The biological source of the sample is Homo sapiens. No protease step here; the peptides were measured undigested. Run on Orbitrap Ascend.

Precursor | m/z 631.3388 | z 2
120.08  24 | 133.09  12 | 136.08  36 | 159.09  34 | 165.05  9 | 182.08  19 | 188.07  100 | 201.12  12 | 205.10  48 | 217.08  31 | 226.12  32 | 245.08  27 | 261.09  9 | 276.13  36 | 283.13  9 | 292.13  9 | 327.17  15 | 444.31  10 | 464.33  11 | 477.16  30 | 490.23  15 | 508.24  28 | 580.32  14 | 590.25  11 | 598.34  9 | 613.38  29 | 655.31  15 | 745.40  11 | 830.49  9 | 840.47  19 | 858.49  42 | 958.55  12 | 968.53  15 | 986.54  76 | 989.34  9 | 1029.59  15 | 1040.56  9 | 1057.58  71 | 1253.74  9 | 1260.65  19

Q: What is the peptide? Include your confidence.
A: EAQLRFIQAW - 99%

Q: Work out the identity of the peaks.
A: imm. F 120.08 | imm. W 159.09 | y1 205.10 | y2 276.13 | b5-H2O 580.32 | b5 598.34 | b6 745.40 | a7 830.49 | b7-H2O 840.47 | b7 858.49 | a8 958.55 | b8-H2O 968.53 | b8 986.54 | a9 1029.59 | b9 1057.58

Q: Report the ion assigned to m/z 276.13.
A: m/z 276.13: y2, the last 2 residues (AW), charge 1+.

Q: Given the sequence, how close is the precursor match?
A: From the calculated m/z, 631.3380, an error of +1.2 ppm follows.